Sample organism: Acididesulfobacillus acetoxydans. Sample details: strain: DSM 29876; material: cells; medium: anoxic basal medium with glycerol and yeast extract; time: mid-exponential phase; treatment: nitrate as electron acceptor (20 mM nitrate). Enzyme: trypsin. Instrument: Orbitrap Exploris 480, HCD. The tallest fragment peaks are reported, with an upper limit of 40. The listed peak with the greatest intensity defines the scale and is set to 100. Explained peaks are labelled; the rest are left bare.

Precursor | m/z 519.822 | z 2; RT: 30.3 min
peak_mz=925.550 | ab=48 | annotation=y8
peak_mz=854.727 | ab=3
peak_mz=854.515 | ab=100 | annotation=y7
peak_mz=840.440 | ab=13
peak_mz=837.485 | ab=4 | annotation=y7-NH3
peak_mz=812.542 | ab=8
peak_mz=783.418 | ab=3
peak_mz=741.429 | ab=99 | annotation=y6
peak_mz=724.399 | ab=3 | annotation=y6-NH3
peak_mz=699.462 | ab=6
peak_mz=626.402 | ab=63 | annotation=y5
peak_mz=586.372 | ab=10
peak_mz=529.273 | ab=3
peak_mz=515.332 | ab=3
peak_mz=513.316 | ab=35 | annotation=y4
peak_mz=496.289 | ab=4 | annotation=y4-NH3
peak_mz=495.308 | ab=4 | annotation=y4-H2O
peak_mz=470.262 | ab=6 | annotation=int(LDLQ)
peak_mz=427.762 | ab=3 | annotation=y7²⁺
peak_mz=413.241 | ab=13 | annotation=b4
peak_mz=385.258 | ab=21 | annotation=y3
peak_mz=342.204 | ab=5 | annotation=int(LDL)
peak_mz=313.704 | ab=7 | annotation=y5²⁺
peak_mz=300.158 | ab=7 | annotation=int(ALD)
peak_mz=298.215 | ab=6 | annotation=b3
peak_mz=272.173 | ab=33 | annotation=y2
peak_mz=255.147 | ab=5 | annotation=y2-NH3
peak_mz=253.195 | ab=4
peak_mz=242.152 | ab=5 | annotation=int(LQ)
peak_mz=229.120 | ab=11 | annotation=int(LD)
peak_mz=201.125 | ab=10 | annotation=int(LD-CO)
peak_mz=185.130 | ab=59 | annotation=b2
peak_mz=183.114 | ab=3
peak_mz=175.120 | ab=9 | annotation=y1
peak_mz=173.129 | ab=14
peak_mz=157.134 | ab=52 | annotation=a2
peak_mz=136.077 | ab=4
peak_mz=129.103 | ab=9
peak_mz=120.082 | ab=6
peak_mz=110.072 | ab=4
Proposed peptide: LALDLQIPR (confidence 99%)
Formula: C47H83N13O13; Calculated monoisotopic mass: 1037.6233 Da; Backbone bonds with an ion: 8 of 8; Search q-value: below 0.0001; Taxon: Acididesulfobacillus acetoxydans; Stretches of unproven order: none